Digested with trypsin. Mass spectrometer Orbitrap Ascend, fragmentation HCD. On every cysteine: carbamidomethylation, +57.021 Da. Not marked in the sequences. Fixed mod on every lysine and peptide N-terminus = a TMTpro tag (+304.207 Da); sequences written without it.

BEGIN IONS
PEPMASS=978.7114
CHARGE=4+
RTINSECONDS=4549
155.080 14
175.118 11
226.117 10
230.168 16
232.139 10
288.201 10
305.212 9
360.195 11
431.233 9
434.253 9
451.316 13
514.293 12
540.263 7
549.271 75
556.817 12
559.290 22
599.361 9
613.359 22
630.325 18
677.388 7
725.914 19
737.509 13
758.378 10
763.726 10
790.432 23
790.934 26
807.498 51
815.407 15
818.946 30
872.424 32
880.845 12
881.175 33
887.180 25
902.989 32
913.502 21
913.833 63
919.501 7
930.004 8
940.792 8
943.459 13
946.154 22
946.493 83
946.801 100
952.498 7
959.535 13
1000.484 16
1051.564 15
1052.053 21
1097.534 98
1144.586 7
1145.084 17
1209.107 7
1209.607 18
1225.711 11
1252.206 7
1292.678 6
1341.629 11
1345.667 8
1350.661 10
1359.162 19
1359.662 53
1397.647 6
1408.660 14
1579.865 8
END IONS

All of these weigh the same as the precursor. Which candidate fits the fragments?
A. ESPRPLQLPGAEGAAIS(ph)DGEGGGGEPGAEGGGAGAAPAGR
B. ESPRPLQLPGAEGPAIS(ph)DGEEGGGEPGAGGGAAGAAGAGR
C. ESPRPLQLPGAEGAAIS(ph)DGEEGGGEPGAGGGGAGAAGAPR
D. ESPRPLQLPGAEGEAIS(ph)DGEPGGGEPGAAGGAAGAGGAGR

Choose B, ESPRPLQLPGAEGPAIS(ph)DGEEGGGEPGAGGGAAGAAGAGR. The b and y ions that match come to 12 for A, 24 for B, 9 for C and 17 for D.

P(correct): 0.99
Annotation: 155.08 = internal PG, 175.12 = y1+, 226.12 = internal PGA, 232.14 = y2+, 305.21 = whole tag, 360.20 = y4+, 431.23 = y5+, 434.25 = b1+, 549.27 = y15++, 556.82 = b7++, 559.29 = y7+, 613.36 = b8++, 630.33 = y8+, 725.91 = b11++, 758.38 = y10+, 790.43 = b12++, 790.93 = b12++ iso1, 815.41 = y11+, 818.95 = b13++, 872.42 = y12+, 902.99 = b15++, 943.46 = y13+, 959.54 = b16++, 1000.48 = y14+, 1051.56 = b18-H3PO4++, 1097.53 = y15+, 1144.59 = b20-H3PO4++, 1145.08 = b20-H3PO4++ iso1, 1209.11 = b21-H3PO4++, 1209.61 = b21-H3PO4++ iso1, 1225.71 = b8+, 1359.16 = b25-H3PO4++, 1359.66 = b25-H3PO4++ iso1, 1397.65 = y19+, 1579.87 = b12+